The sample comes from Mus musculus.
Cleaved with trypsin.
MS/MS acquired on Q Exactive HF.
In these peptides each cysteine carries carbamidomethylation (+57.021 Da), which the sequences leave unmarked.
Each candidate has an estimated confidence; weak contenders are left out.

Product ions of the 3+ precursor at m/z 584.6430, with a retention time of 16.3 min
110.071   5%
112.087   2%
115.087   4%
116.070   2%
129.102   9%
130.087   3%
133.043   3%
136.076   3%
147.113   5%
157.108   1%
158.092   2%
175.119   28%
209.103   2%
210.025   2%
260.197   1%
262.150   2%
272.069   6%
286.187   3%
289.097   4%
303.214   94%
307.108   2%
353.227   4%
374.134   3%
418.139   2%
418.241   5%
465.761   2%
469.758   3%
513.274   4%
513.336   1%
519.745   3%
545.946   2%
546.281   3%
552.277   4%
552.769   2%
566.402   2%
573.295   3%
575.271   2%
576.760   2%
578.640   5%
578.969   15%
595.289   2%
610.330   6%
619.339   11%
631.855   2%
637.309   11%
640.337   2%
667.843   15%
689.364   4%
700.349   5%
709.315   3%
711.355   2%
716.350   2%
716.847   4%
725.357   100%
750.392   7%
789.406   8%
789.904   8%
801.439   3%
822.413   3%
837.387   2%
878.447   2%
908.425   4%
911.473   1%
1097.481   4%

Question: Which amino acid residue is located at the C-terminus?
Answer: It is arginine (R).

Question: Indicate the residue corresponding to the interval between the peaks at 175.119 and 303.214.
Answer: Observed difference: 128.095. Matching residue: lysine (K). Residue mass: 128.095.

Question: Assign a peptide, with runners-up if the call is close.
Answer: VPRPENEQLRN[+0.9840]DKR - 99%

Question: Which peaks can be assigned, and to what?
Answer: 112.09 (Imm-R-NH3) | 157.11 (y1-H2O) | 158.09 (y1-NH3) | 175.12 (y1) | 286.19 (y2-NH3) | 303.21 (y2) | 353.23 (b3) | 418.24 (y3) | 465.76 (y7 2+) | 513.27 (internal QLRN[+0.9840]) | 578.64 (precursor-H2O 3+) | 578.97 (precursor-NH3 3+) | 610.33 (b10 2+) | 667.84 (b11 2+) | 689.36 (y5) | 700.35 (y11 2+) | 716.35 (b12-H2O 2+) | 716.85 (b12-NH3 2+) | 725.36 (b12 2+) | 789.41 (b13 2+) | 789.90 (b13 2+ 13C) | 822.41 (b7)

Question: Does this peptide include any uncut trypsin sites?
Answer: 2: after R10 and K13.

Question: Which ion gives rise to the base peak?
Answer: m/z 725.357 is due to b12 2+, that is, the first 12 residues (VPRPENEQLRND), charge 2+.